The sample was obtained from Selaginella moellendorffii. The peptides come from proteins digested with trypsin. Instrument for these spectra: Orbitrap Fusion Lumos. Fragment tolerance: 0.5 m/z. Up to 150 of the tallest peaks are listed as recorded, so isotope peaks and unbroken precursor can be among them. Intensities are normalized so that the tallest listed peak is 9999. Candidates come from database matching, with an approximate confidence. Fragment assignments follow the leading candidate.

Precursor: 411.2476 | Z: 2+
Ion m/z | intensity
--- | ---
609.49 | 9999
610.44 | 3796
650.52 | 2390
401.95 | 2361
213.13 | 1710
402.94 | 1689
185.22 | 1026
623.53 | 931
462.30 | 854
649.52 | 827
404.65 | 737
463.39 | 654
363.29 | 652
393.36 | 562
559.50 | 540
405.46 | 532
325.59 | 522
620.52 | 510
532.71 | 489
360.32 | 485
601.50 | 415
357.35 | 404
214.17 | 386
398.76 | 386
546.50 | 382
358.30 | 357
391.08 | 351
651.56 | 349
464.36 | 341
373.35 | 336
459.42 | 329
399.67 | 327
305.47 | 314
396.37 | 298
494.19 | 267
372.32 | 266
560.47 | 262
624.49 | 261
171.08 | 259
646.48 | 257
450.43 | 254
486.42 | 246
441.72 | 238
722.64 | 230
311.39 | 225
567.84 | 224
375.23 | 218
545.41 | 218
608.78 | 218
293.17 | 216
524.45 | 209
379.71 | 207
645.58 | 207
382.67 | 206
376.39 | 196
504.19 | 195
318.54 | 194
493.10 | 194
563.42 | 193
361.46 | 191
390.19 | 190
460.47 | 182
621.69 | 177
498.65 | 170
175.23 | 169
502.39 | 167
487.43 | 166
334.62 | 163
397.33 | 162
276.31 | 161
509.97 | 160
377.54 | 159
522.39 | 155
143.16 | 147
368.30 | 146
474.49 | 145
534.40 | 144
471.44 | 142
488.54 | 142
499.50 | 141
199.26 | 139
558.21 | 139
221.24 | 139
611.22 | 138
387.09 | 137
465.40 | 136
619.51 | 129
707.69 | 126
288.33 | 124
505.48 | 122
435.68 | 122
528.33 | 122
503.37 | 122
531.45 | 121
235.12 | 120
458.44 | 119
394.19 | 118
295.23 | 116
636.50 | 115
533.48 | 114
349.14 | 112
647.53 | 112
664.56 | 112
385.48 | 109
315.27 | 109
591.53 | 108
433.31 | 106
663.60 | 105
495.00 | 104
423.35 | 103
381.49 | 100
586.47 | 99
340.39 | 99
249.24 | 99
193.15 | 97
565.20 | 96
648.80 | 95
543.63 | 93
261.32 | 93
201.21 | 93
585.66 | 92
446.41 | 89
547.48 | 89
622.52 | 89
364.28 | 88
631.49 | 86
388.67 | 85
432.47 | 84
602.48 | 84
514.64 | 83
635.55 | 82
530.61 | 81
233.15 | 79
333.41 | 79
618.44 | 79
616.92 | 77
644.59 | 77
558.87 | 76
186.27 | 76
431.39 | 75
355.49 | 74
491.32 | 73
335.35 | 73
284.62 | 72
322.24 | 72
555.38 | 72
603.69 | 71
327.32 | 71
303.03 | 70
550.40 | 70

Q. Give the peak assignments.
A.
* 363.29 = y3
* 462.30 = y4
* 609.49 = y5
* 722.64 = y6
* 213.13 = b2
* 360.32 = b3
* 459.42 = b4
* 546.50 = b5
* 185.22 = a2
* 364.28 = y3 13C
* 547.48 = b5 13C
* 610.44 = y5 13C

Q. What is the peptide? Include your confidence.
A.
* VIFVSTR - 0.99

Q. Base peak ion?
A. At m/z 609.49: y5, corresponding to the last 5 residues (FVSTR), charge 1+.

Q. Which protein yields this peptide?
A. Dipeptidylpeptidase IV N-terminal domain-containing protein (SELMODRAFT_187603, D8TDW7), residues 194 to 200; number of other genes with the same peptide: 1.